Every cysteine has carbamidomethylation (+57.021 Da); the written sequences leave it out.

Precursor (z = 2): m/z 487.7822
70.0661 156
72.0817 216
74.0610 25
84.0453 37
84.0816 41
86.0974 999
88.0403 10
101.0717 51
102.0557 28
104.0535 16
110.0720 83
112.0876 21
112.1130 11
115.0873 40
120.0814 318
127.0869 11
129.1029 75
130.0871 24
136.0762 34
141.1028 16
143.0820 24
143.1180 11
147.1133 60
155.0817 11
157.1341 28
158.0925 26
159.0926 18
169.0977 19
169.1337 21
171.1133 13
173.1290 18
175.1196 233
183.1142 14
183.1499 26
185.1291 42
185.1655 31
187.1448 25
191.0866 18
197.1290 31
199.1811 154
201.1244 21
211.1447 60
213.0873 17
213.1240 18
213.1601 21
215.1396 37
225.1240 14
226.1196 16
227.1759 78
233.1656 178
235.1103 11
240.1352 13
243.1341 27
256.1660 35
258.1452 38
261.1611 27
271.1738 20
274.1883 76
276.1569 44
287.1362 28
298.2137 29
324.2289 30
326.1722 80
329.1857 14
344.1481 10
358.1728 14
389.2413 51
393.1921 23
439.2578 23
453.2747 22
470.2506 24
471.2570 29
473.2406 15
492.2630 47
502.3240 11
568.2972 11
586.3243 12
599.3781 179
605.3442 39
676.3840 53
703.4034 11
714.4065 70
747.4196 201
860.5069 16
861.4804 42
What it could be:
* LFDPLIEK | almost certain, 99%
Elemental formula: C47H75N9O13
Explained intensity: 61%
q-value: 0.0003
Ion assignments:
immonium P	70.07
immonium E-H2O	84.05
immonium K-NH3	84.08
immonium L/I	86.10
immonium D	88.04
immonium E	102.06
immonium F	120.08
y1-H2O	129.10
y1-NH3	130.09
y1	147.11
PL-CO internal	183.15
LI-CO internal	199.18
PL internal	211.14
DP internal	213.09
IE-CO internal	215.14
IE-H2O internal	225.12
LI internal	227.18
a2	233.17
IE internal	243.13
y2-H2O	258.15
b2	261.16
y2	276.16
PLI internal	324.23
DPL internal	326.17
y3	389.24
DPLI internal	439.26
PLIE internal	453.27
b4	473.24
y4	502.32
b5	586.32
y5	599.38
y6	714.41
y7	861.48

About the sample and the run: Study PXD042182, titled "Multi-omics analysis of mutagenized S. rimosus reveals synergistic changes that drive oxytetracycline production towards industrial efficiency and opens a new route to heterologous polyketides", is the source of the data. Species sampled: Streptomyces rimosus subsp. rimosus. Experimental condition: material: cells. The digest was prepared with trypsin. Run on Q Exactive HF. Note that fragments of known charge are reported as if singly charged.